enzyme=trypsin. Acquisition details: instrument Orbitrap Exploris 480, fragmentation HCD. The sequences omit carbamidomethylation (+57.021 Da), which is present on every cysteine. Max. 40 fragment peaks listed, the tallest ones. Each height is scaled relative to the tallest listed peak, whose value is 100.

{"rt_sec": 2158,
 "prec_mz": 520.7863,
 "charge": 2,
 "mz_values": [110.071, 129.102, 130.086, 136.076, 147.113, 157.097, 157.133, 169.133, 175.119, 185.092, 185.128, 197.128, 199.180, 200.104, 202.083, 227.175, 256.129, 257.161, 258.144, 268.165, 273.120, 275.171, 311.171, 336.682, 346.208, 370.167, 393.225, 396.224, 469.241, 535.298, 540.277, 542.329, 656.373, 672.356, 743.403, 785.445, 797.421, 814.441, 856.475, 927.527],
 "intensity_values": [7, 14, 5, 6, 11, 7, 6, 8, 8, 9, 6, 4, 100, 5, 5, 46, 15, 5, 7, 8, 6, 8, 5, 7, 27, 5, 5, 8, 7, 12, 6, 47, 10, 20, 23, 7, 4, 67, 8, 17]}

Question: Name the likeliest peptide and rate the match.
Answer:
#1 SPAIHAAFAR, 99%

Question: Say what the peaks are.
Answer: 672.356 is y(6), 256.129 is b(3), 535.298 is y(5), 185.092 is b(2), 175.119 is y(1), 856.475 is y(8), 110.071 is immonium H, 336.682 is y(6)^2+, 785.445 is y(7), 157.097 is a(2), 393.225 is y(3)
Likely also present: ILASNPVAQK, 2+, precursor 520.81. Ions: 147.113 is y(1), 227.175 is b(2), 275.171 is y(2), 346.208 is y(3), 542.329 is y(5), 656.373 is y(6), 743.403 is y(7), 814.441 is y(8), 927.527 is y(9)